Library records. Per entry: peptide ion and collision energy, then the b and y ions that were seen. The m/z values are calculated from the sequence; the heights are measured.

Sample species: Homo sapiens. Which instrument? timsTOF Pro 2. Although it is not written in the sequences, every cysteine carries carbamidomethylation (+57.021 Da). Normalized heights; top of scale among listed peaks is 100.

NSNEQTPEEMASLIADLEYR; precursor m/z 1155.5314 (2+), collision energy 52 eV
• 338.1823 [93] (y_2)
• 445.1678 [89] (b_4)
• 467.2249 [100] (y_3)
• 573.2263 [48] (b_5)
• 580.3090 [52] (y_4)
• 674.2740 [83] (b_6)
• 695.3359 [79] (y_5)
• 766.3730 [62] (y_6)
• 879.4570 [79] (y_7)
• 900.3694 [74] (b_8)
• 992.5411 [67] (y_8)
• 1029.4120 [53] (b_9)
• 1410.6934 [35] (y_12)

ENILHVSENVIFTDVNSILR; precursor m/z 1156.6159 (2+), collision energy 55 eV
• 357.1768 [70] (b_3)
• 470.2609 [55] (b_4)
• 488.3191 [100] (y_4)
• 607.3198 [74] (b_5)
• 701.4304 [81] (y_6)
• 706.3882 [65] (b_6)
• 793.4203 [53] (b_7)
• 816.4574 [27] (y_7)
• 917.5051 [52] (y_8)
• 922.4629 [46] (b_8)
• 1036.5059 [59] (b_9)
• 1064.5735 [76] (y_9)
• 1135.5742 [48] (b_10)
• 1606.8435 [36] (y_14)

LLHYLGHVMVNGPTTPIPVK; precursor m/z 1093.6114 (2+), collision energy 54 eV
• 343.2340 [98] (y_3)
• 364.2343 [89] (b_3)
• 527.2977 [100] (b_4)
• 553.3708 [94] (y_5)
• 640.3817 [65] (b_5)
• 654.4185 [41] (y_6)
• 834.4621 [26] (b_7)
• 852.5189 [60] (y_8)
• 1023.5833 [40] (y_10)
• 1064.5710 [37] (b_9)
• 1253.6923 [48] (y_12)

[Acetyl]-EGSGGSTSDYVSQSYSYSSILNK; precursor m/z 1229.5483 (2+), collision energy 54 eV
• 374.2398 [91] (y_3)
• 487.3239 [35] (y_4)
• 574.3559 [51] (y_5)
• 661.3879 [40] (y_6)
• 705.2686 [7] (b_8)
• 824.4512 [6] (y_7)
• 911.4833 [100] (y_8)
• 1074.5466 [50] (y_9)
• 1161.5786 [31] (y_10)
• 1289.6372 [42] (y_11)
• 1376.6692 [38] (y_12)

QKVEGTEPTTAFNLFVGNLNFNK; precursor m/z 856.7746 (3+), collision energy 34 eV
• 261.1557 [68] (y_2)
• 408.2242 [46] (y_3)
• 522.2671 [57] (y_4)
• 526.7798 [58] (y_9++)
• 571.7880 [100] (b_11++)
• 583.3218 [60] (y_10++)
• 643.3409 [38] (b_6)
• 645.3223 [67] (b_12++)
• 702.3437 [73] (b_13++)
• 749.3940 [44] (y_6)
• 749.3961 [27] (y_13++)
• 758.8857 [80] (b_14++)
• 772.3835 [56] (b_7)
• 806.4155 [42] (y_7)
• 832.4199 [64] (b_15++)
• 881.9542 [36] (b_16++)
• 898.9702 [58] (y_16++)
• 905.4839 [31] (y_8)
• 1052.5524 [37] (y_9)
• 1071.5317 [17] (b_10)
• 1081.0498 [37] (b_20++)
• 1279.6793 [14] (y_11)

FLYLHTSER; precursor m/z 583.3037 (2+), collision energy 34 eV
• 261.1598 [29] (b_2)
• 492.2412 [20] (y_4)
• 629.3002 [100] (y_5)
• 674.3661 [45] (b_5)
• 742.3842 [34] (y_6)
• 862.4457 [26] (b_7)
• 905.4476 [36] (y_7)

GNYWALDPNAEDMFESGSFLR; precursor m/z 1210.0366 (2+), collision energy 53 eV
• 335.1350 [92] (b_3)
• 521.2143 [29] (b_4)
• 579.3250 [97] (y_5)
• 592.2514 [90] (b_5)
• 666.3569 [39] (y_6)
• 705.3355 [73] (b_6)
• 795.3995 [100] (y_7)
• 820.3624 [18] (b_7)
• 917.4152 [69] (b_8)
• 942.4680 [56] (y_8)
• 1102.4952 [6] (b_10)
• 1231.5378 [25] (b_11)
• 1317.5780 [55] (y_11)
• 1388.6151 [61] (y_12)
• 1599.7108 [76] (y_14)

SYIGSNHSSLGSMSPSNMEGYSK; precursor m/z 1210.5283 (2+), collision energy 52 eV
• 583.2722 [41] (y_5)
• 714.3127 [58] (y_6)
• 759.3420 [80] (b_7)
• 846.3741 [52] (b_8)
• 1012.4404 [100] (y_9)
• 1046.4901 [49] (b_10)
• 1103.5116 [32] (b_11)

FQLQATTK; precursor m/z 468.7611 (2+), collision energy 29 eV
• 248.1605 [48] (y_2)
• 276.1343 [53] (b_2)
• 349.2082 [31] (y_3)
• 389.2183 [29] (b_3)
• 420.2453 [58] (y_4)
• 517.2769 [19] (b_4)
• 548.3038 [46] (y_5)
• 588.3140 [38] (b_5)
• 661.3879 [100] (y_6)
• 789.4465 [30] (y_7)

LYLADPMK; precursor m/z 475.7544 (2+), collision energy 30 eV
• 277.1547 [45] (b_2)
• 278.1533 [30] (y_2)
• 375.2061 [100] (y_3)
• 490.2330 [35] (y_4)
• 561.2701 [35] (y_5)
• 674.3542 [80] (y_6)
• 837.4175 [35] (y_7)

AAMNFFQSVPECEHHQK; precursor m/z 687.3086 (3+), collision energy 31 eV
• 388.1649 [42] (b_4)
• 412.2303 [33] (y_3)
• 419.6849 [52] (y_6++)
• 532.7325 [100] (y_8++)
• 535.2333 [79] (b_5)
• 549.2892 [39] (y_4)
• 625.7828 [42] (y_10++)
• 678.3318 [30] (y_5)
• 682.3018 [31] (b_6)
• 689.8121 [62] (y_11++)
• 763.3463 [49] (y_12++)
• 836.8805 [41] (y_13++)
• 838.3624 [28] (y_6)
• 893.9019 [64] (y_14++)
• 959.4222 [43] (y_15++)
• 967.4050 [21] (y_7)
• 1064.4578 [35] (y_8)
• 1163.5262 [30] (y_9)

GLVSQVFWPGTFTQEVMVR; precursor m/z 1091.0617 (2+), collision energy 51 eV
• 270.1812 [60] (b_3)
• 357.2133 [63] (b_4)
• 485.2718 [45] (b_5)
• 504.2963 [67] (y_4)
• 584.3402 [72] (b_6)
• 633.3389 [49] (y_5)
• 731.4086 [76] (b_7)
• 862.4451 [27] (y_7)
• 917.4880 [92] (b_8)
• 1014.5407 [54] (b_9)
• 1167.5826 [70] (y_10)
• 1264.6354 [100] (y_11)
• 1450.7147 [30] (y_12)
• 1597.7832 [60] (y_13)
• 1696.8516 [44] (y_14)